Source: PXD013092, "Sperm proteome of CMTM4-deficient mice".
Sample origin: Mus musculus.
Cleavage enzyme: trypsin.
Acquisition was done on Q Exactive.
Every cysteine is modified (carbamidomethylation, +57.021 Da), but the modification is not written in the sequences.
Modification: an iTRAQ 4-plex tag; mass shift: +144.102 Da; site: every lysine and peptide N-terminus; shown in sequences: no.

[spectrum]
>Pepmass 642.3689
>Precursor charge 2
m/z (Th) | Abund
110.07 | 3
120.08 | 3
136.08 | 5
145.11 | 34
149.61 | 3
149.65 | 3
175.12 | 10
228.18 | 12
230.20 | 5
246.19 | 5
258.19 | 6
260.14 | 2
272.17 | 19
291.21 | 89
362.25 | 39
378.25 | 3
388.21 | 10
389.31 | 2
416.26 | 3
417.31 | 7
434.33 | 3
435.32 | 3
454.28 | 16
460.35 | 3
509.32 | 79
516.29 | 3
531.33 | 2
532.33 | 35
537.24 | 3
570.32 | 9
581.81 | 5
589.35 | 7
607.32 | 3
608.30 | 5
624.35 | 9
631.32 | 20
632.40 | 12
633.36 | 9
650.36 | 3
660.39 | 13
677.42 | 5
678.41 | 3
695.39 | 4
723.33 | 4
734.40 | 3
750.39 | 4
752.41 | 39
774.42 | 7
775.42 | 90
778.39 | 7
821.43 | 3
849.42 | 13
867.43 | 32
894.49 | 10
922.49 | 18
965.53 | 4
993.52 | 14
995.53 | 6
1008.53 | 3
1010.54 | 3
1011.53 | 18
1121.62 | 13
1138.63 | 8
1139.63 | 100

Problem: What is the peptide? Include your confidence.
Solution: KDGADFAK
ID confidence: very strong

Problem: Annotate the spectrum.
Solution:
* 120.08 = imm. F
* 145.11 = intact tag
* 291.21 = y1
* 362.25 = y2
* 388.21 = b5^2
* 389.31 = a1
* 417.31 = b1
* 509.32 = y3
* 532.33 = b2
* 589.35 = b3
* 607.32 = y4-NH3
* 632.40 = a4
* 633.36 = prec-H2O^2
* 660.39 = b4
* 695.39 = y5
* 734.40 = y6-H2O
* 752.41 = y6
* 775.42 = b5
* 849.42 = y7-H2O
* 867.43 = y7
* 894.49 = a6
* 922.49 = b6
* 965.53 = a7
* 993.52 = b7

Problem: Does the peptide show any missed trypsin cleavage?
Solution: missed=1; after K1.